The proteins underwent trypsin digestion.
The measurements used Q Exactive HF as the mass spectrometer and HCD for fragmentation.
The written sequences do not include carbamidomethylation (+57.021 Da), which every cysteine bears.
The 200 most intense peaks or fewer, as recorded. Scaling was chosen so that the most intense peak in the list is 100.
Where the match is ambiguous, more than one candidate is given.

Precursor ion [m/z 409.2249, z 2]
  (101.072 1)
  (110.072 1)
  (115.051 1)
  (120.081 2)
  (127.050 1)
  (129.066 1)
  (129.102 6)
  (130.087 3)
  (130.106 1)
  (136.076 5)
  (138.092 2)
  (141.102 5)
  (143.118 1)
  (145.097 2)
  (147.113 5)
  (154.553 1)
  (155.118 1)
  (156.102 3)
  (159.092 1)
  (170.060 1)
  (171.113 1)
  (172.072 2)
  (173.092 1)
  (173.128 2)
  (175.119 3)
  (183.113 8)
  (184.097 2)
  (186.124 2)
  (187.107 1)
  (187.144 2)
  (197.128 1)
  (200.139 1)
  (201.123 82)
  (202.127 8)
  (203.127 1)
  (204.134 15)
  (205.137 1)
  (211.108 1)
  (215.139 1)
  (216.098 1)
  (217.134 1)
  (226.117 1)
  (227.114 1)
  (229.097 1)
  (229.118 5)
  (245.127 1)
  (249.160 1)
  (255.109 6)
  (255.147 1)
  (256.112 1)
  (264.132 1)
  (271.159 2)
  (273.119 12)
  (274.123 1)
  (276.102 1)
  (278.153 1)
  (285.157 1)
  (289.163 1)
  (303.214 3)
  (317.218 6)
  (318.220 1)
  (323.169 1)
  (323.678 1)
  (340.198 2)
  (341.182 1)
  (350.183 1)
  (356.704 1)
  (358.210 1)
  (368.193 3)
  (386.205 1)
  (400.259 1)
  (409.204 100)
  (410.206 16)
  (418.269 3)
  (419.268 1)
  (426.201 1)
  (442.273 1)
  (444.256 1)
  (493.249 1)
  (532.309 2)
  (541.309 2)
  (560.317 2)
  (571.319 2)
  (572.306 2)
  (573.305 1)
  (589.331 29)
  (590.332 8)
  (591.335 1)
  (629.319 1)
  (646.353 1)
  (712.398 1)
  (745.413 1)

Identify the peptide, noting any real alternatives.
DLGNTLGK [high, 99%]

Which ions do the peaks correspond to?
147.113 [y1], 204.134 [y2], 317.218 [y3], 418.269 [y4], 532.309 [y5], 589.331 [y6], 229.118 [b2], 129.102 [y1-18], 130.087 [y1-17], 186.124 [y2-18], 187.107 [y2-17], 400.259 [y4-18], 571.319 [y6-18], 572.306 [y6-17], 211.108 [b2-18], 201.123 [a2], 143.118 [internal-LG-28], 171.113 [internal-LG], 172.072 [internal-GN], 187.144 [internal-TL-28], 197.128 [internal-TL-18], 215.139 [internal-TL], 216.098 [internal-NT], 255.109 [internal-GNT-18], 273.119 [internal-GNT], 285.157 [internal-LGN], 386.205 [internal-LGNT], 130.106 [y1-18 13C], 202.127 [a2 13C], 205.137 [y2 13C], 256.112 [internal-GNT-18 13C], 274.123 [internal-GNT 13C], 318.220 [y3 13C], 419.268 [y4 13C], 573.305 [y6-17 13C], 590.332 [y6 13C], 591.335 [y6 13C2]